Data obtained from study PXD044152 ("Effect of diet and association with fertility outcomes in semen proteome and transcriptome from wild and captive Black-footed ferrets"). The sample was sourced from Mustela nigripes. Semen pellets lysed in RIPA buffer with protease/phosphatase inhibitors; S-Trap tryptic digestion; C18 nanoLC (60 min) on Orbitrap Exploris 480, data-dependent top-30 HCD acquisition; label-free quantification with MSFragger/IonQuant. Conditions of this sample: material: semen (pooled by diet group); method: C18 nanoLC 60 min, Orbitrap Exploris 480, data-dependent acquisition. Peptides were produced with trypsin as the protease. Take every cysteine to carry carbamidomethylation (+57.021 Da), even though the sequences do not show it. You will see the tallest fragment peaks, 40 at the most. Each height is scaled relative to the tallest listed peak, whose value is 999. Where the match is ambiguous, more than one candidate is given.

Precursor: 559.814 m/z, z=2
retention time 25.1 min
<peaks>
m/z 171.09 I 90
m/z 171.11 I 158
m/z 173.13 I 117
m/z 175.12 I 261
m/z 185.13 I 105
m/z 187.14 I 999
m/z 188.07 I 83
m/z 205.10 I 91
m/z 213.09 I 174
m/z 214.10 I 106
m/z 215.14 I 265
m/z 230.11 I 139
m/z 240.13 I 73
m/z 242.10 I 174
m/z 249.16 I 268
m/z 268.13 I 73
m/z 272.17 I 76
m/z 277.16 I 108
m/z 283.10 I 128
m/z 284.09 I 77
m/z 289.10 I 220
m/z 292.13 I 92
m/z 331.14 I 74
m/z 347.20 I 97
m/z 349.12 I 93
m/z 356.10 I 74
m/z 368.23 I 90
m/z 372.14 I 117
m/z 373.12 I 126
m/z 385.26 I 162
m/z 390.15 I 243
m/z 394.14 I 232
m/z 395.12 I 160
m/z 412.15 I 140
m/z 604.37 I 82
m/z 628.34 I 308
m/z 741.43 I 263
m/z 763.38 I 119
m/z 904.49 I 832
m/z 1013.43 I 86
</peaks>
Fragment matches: 187.14: a2; 904.49: y7; 628.34: y5; 249.16: internal-IY-CO; 215.14: b2; 741.43: y6; 175.12: y1; 385.26: y3; 277.16: internal-IY; 368.23: y3-NH3
Possible identities:
1. TIYLNEPLR (firm, 99%)
Mods: none; Monoisotopic mass: 1117.6132 Da; Bonds covered: 5 of 8; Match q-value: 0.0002; Neutral mass: 1117.613 Da